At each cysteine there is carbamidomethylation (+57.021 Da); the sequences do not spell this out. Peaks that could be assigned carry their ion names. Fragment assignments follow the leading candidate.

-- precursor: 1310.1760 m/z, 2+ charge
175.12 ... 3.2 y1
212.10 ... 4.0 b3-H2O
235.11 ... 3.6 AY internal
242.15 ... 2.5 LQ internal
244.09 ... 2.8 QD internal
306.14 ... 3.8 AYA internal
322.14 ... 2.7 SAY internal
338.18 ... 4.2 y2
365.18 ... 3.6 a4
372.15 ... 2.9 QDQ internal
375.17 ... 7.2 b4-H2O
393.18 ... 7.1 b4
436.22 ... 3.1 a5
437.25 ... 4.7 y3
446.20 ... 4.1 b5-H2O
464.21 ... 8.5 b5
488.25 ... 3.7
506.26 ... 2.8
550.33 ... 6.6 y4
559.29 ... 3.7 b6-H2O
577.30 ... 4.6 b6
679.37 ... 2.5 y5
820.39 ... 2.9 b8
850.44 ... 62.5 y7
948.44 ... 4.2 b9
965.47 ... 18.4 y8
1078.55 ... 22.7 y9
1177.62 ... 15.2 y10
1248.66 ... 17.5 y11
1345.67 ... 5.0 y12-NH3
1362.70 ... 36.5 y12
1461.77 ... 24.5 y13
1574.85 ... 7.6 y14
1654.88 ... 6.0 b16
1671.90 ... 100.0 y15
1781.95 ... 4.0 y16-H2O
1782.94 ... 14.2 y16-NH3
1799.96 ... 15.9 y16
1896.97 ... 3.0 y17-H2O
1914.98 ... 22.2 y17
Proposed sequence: ASAYALQDQPIVNAVIDGNEIVYR (confidence 0.99)
Formula: C116H183N31O38 | Calculated monoisotopic mass: 2618.3340 Da | Share of listed intensity explained: 99% | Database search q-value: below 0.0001 | Protein: Dihydrolipoyllysine-residue succinyltransferase component of 2-oxoglutarate dehydrogenase complex, mitochondrial (g.42201, A0A1B6GT63) | Neutral mass: 2618.337 Da

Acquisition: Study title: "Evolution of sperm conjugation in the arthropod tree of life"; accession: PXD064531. Recorded for this sample: organism: Cuerna striata; material: spermatostyles (pooled from several males); extract: SDS-PAGE gel slice, in-gel tryptic digest; fraction: gel slice 2. Protein cleavage by trypsin. Tandem mass spectra were obtained on Orbitrap Fusion Lumos.